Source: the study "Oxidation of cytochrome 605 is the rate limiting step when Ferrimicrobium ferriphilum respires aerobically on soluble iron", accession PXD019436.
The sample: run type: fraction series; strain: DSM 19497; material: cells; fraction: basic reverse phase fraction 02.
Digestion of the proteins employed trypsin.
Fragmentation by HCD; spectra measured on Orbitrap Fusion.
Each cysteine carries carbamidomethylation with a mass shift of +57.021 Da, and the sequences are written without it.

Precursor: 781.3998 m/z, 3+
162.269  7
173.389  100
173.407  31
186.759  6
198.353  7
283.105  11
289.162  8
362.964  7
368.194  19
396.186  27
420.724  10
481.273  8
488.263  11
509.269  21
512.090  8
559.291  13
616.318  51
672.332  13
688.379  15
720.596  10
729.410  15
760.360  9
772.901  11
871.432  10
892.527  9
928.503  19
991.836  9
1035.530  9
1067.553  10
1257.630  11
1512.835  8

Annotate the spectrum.
ion	m/z
y8	616.32
b4	396.19
b5	509.27
y11	928.50
a4	368.19
y9	729.41
y7	559.29
b6	672.33
y15	1257.63
y6	488.26
b3	283.11
y10-NH3++	420.72
b8	871.43
b10-H2O	1067.55
y3	289.16

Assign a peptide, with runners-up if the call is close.
[-17.0265]-QGNLLYQATLNSGAAQLGAAGAGGR
Confidence: near certain

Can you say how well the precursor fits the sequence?
Against the calculated m/z of 781.3998, the error is 0.0 ppm.

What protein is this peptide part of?
Flagellar hook protein FlgE (flgE, A0A0D8FTH9), residues 360 to 384.

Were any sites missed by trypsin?
The peptide contains none.